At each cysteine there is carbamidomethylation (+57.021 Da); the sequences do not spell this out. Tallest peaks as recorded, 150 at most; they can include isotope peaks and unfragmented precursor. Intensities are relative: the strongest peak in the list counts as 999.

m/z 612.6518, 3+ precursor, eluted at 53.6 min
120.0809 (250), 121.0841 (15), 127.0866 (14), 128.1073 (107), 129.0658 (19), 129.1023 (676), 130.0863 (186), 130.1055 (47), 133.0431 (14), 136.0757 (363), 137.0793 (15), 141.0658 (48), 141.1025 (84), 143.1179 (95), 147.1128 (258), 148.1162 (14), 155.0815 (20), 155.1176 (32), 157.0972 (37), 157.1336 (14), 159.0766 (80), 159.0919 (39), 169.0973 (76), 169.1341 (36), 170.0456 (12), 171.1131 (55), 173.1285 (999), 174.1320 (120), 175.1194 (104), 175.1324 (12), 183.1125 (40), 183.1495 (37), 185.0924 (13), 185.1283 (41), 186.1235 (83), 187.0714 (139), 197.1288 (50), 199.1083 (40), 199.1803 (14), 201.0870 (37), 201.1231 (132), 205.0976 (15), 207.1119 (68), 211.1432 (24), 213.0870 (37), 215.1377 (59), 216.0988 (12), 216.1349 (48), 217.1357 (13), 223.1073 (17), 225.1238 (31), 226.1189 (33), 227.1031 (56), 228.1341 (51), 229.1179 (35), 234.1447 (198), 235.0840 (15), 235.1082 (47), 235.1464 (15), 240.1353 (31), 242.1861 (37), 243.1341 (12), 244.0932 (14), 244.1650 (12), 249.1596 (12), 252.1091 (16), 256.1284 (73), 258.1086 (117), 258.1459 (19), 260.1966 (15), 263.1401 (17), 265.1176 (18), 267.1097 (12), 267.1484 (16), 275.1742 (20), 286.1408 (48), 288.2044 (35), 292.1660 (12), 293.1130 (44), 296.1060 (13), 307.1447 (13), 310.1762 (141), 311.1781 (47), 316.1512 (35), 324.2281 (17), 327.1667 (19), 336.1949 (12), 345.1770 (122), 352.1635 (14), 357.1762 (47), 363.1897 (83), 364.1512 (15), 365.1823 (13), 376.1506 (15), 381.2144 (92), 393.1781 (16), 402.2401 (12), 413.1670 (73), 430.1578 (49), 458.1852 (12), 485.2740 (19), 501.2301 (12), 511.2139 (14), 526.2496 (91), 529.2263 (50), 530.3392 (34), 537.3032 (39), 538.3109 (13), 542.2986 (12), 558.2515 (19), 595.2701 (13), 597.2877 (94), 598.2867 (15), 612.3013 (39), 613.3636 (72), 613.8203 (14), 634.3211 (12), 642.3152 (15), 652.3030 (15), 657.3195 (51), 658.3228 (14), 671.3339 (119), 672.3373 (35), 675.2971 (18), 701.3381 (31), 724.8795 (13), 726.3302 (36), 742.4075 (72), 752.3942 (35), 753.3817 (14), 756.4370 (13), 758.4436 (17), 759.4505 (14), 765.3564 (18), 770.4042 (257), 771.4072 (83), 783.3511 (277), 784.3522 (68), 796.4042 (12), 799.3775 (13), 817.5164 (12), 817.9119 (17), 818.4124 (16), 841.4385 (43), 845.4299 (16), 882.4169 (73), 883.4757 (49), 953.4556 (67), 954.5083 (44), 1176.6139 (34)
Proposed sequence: LKAGN(+0.98)GEVIAVGEAYESK (probable, 95%)
Formula: C80H130N20O29
Monoisotopic mass: 1834.9313 Da
Share of listed intensity explained: 43%
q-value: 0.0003
Protein: UPF0339 protein TDE_0826 (TDE_0826, Q73PH3)
Position in protein: 19-36
Protein's organism: Treponema denticola
Residues the ladder does not order: L1-K2, A3-N5
Peak assignments: 129.1023 y(1)-18; 130.0863 y(1)-17; 130.1055 y(1)-18 M+1; 136.0757 imm. Y; 137.0793 imm. Y M+1; 147.1128 y(1); 148.1162 y(1) M+1; 216.1349 y(2)-18; 217.1357 y(2)-18 M+1; 228.1341 int. AVG; 234.1447 y(2); 235.1464 y(2) M+1; 242.1861 b(2); 244.0932 int. AGN(+0.98); 258.1086 int. GEA; 263.1401 b(6)-17^2; 286.1408 int. GEV; 327.1667 b(7)-18^2; 345.1770 y(3)-18; 357.1762 int. AVGE; 363.1897 y(3); 364.1512 int. EAY; 485.2740 b(5); 526.2496 y(4); 542.2986 b(6); 597.2877 y(5); 598.2867 y(5) M+1; 671.3339 b(7); 672.3373 b(7) M+1; 726.3302 y(6); 742.4075 a(8); 752.3942 b(8)-18; 753.3817 b(8)-17; 770.4042 b(8); 771.4072 b(8) M+1; 783.3511 y(7); 784.3522 y(7) M+1; 882.4169 y(8); 953.4556 y(9)

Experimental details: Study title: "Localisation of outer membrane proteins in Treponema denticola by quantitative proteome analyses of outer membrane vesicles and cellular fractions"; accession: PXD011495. Sample: Treponema denticola ATCC 35405. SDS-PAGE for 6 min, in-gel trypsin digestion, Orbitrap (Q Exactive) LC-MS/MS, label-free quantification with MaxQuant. Conditions of this sample: strain: ATCC 35405. Proteolysis was carried out with trypsin. Mass spectrometer used: Q Exactive.